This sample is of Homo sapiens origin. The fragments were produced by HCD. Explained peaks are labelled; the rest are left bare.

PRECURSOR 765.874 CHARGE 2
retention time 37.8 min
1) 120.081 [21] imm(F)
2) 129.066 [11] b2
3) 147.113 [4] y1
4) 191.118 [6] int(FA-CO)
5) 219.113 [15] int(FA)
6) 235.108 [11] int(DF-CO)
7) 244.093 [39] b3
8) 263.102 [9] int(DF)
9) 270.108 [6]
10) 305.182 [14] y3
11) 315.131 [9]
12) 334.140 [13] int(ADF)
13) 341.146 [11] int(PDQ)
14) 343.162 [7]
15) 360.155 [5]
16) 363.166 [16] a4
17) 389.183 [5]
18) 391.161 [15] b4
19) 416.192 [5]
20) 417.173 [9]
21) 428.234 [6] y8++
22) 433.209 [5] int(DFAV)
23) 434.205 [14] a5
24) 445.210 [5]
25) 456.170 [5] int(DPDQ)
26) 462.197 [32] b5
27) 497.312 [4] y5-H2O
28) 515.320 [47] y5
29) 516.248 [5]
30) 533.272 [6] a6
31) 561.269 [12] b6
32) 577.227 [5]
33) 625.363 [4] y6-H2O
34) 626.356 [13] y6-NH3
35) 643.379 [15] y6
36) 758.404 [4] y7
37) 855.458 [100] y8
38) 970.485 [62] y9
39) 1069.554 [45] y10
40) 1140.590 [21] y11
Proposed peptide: GADFAVDPDQPLSAK, 99%
Modifications: none
Formula: C67H103N17O24
Calculated monoisotopic mass: 1529.7362 Da
Source protein: Oxidative stress-induced growth inhibitor 1 (OSGIN1, Q9UJX0)
Neutral mass: 1529.733 Da